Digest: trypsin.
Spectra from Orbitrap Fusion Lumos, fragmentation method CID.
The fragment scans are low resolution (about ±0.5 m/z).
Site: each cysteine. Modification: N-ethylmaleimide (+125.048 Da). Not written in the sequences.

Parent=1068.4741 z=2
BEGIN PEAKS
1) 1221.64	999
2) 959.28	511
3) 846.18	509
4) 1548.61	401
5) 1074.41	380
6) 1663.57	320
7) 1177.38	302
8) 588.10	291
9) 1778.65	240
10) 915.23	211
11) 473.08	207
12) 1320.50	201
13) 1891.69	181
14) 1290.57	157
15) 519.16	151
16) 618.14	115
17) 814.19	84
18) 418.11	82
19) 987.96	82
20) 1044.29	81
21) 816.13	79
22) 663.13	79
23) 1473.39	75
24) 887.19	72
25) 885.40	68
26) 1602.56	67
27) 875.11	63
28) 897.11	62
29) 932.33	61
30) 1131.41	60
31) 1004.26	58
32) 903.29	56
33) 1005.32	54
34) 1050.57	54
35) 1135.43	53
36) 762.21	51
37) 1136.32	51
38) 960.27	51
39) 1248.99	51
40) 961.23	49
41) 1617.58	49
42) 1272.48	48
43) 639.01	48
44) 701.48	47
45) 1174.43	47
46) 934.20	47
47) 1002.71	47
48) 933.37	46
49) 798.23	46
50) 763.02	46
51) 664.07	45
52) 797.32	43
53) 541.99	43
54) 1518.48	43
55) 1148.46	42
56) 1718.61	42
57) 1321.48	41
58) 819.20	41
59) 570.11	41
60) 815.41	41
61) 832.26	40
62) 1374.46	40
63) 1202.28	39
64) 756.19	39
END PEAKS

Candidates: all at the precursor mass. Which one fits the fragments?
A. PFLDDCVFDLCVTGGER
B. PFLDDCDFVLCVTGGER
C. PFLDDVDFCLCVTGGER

A, that is, PFLDDCVFDLCVTGGER. Matched b and y ions per candidate: 22 for A, 19 for B and 17 for C.

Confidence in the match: 99%
Fragment assignments:
m/z 418.11: y4
m/z 519.16: y5
m/z 618.14: y6
m/z 846.18: y7
m/z 959.28: y8
m/z 1074.41: y9
m/z 1221.64: y10
m/z 1320.50: y11
m/z 1548.61: y12
m/z 1663.57: y13
m/z 832.26: y13(2+)
m/z 1778.65: y14
m/z 1891.69: y15
m/z 473.08: b4
m/z 588.10: b5
m/z 816.13: b6
m/z 915.23: b7
m/z 1177.38: b9
m/z 1290.57: b10
m/z 1518.48: b11
m/z 1617.58: b12
m/z 1718.61: b13
m/z 570.11: b5-H2O
m/z 798.23: b6-H2O
m/z 1044.29: b8-H2O
m/z 1272.48: b10-H2O
m/z 887.19: a7
m/z 960.27: y8 M+1
m/z 1321.48: y11 M+1